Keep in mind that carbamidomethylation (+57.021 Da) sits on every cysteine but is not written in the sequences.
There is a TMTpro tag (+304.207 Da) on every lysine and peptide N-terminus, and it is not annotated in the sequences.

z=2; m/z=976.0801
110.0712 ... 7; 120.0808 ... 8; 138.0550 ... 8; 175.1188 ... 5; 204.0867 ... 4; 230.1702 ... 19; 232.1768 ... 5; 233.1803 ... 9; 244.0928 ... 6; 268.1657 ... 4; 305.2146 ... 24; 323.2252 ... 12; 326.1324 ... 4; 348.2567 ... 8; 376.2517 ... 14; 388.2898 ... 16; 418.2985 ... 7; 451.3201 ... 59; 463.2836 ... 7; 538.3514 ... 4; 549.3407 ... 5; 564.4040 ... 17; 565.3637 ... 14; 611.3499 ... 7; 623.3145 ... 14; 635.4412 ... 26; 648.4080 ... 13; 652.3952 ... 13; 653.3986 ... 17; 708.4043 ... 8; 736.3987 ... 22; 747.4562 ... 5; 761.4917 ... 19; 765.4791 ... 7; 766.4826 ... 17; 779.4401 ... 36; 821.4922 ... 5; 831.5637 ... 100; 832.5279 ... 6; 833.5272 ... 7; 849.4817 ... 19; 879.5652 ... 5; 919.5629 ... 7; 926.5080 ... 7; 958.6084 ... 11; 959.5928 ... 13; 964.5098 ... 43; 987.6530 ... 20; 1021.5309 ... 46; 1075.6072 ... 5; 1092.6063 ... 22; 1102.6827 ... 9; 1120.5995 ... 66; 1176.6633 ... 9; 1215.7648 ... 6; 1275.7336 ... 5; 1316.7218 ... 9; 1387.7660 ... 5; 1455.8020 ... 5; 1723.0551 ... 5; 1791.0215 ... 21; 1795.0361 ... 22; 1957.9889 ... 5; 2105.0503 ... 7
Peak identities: 451.32 y1, 564.40 y2, 635.44 y3, 831.56 y5, 987.65 y7, 1102.68 y8, 1215.76 y9, 376.25 b1, 463.28 b2, 623.31 b3, 736.40 b4, 849.48 b5, 964.51 b6, 1021.53 b7, 1120.60 b8, 1316.72 b10, 1387.77 b11, 348.26 a1, 708.40 a4, 821.49 a5, 1092.61 a8, 268.17 PVA internal, 305.21 cleaved tag
Candidate peptides: {"ASCLLDGVPVALK": "99%"}
Theoretical neutral mass: 1950.1469 Da
Intensity explained: 58%
Cleavages seen: 11 of 12
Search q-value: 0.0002
Species: Rattus norvegicus
Neutral mass: 1950.146 Da

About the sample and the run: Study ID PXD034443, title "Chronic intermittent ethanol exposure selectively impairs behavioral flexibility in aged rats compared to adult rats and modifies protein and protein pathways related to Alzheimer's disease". Organism of origin: Rattus norvegicus. Sample conditions: material: hippocampus; time: young adult (8 weeks old at start); tmt mix: ethanol gavage and water gavage rats; fraction: 12. The peptides come from proteins digested with trypsin. The mass spectrometer used for acquisition was Q Exactive HF.